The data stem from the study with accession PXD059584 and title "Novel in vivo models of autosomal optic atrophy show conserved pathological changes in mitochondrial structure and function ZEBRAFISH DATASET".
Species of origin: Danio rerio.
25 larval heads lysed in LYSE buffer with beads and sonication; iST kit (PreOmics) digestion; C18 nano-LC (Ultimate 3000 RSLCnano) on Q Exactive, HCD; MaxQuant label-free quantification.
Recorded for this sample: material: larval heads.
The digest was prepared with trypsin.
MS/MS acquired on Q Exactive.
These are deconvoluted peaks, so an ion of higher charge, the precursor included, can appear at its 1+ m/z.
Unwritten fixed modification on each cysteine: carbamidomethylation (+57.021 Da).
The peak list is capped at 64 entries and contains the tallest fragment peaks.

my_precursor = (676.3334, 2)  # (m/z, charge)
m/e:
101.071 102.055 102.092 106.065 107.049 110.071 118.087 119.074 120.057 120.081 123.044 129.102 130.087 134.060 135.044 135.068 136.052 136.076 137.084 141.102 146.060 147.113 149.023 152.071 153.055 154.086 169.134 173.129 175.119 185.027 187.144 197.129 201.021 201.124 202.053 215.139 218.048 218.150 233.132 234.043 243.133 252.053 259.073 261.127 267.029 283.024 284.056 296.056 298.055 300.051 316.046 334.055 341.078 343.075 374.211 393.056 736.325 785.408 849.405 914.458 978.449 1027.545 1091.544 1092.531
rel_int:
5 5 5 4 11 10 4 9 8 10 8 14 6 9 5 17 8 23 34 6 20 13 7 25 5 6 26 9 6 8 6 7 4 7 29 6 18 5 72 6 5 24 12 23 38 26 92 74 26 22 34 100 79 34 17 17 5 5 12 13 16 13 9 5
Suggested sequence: M[Oxidation]ILEIM[Oxidation]NQEAK - 99%
Modified residues: oxidation on M1 and oxidation on M6 | Monoisotopic mass: 1350.6523 Da | Error: -0.1 ppm | Cleavages seen: 6 of 10 | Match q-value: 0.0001 | From protein: Insulin-like growth factor 2 mRNA-binding protein 1 (igf2bp1, Q08CK7) | Location: 262-272 | Taxon: Danio rerio | Measured neutral mass: 1350.652 Da | Order taken from the database: M1-I2, M6-E9
Peak identities: 147.113 = y1; 218.150 = y2; 736.325 = y6; 849.405 = y7; 978.449 = y8; 1091.544 = y9; 261.127 = b2; 374.211 = b3; 129.102 = y1-H2O; 130.087 = y1-NH3; 201.124 = y2-NH3; 914.458 = y8-CH4SO; 1027.545 = y9-CH4SO; 197.129 = b2-CH4SO; 233.132 = a2; 101.071 = imm Q; 102.055 = imm E